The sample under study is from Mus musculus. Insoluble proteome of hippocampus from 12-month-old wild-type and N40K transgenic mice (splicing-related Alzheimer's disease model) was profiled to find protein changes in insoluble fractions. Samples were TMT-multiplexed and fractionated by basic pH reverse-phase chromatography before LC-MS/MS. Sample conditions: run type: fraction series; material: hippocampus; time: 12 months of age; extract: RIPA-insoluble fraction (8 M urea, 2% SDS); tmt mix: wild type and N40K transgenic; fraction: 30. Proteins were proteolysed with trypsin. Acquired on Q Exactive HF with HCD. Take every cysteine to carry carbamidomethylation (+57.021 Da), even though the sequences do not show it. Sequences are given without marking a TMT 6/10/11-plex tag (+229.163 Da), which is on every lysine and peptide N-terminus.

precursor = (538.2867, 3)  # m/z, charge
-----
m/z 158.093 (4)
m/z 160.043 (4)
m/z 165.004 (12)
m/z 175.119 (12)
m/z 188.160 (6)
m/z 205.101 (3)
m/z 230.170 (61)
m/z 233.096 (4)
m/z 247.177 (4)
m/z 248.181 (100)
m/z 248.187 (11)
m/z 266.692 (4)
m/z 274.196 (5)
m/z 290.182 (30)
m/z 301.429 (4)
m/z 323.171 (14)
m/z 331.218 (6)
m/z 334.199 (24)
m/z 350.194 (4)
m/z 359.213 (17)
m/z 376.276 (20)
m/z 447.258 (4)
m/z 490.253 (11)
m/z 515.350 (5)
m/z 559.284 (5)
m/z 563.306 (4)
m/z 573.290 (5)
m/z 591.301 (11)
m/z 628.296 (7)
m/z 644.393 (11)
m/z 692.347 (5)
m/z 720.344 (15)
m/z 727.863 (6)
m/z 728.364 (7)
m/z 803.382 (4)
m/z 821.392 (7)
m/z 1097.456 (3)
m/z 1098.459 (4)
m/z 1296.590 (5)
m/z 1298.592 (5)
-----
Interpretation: EMTETMERK
Conf.: near certain, 99%
Theoretical neutral mass: 1611.8366 Da
Precursor error: +1.0 ppm
Cleavages seen: 7 of 8
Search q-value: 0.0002
Taxon: Mus musculus
Precursor neutral mass: 1611.838 Da
Residues whose order the peaks leave open: M6-E7
Fragment ions: intact tag (230.170) | y2^2 (266.692) | b1 (359.213) | y1 (376.276) | y5^2 (447.258) | b2 (490.253) | y2-NH3 (515.350) | a3 (563.306) | b3-H2O (573.290) | b3 (591.301) | y3-NH3 (644.393) | a4 (692.347) | b4 (720.344) | b5-H2O (803.382) | b5 (821.392)